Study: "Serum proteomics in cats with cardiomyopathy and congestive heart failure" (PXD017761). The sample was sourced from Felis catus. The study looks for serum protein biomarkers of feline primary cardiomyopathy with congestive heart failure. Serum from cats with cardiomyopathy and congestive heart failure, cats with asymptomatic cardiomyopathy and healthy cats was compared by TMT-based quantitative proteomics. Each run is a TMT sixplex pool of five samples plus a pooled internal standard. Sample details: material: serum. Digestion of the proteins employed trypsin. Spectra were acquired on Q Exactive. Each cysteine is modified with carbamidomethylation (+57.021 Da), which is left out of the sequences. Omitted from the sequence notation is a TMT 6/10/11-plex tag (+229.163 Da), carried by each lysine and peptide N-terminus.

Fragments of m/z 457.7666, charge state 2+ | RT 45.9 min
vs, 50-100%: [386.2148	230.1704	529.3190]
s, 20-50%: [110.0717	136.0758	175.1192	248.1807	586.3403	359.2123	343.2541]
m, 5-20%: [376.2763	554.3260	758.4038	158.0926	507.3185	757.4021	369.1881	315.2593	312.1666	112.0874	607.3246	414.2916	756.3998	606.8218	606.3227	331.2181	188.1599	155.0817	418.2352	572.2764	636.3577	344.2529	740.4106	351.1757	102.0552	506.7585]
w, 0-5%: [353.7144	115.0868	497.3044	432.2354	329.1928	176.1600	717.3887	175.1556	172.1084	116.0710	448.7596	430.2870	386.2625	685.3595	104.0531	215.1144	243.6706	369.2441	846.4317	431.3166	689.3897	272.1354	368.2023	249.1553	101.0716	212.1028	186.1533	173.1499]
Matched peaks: 112.09 [R-NH3 immonium]; 155.08 [int GP]; 158.09 [y1-NH3]; 175.12 [y1]; 212.10 [int GPG]; 215.11 [y2-NH3]; 230.17 [whole tag]; 312.17 [y3-NH3]; 315.26 [a1]; 329.19 [y3]; 343.25 [b1]; 368.20 [y4-H2O]; 369.19 [y4-NH3]; 386.21 [y4]; 414.29 [b2]; 448.76 [precursor-H2O++]; 529.32 [b3]; 572.28 [y6]; 586.34 [b4]; 740.41 [b6]
Hits: {"LADGPGR": "90%"}
PTMs: only the fixed ones; Calculated monoisotopic mass: 913.5184 Da; Precursor error: +0.2 ppm; Explained intensity: 52%; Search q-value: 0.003; Source protein: SRCR domain-containing protein (PRSS12, A0ABI7X0T3); Taxon: Felis catus; Observed mass: 913.519 Da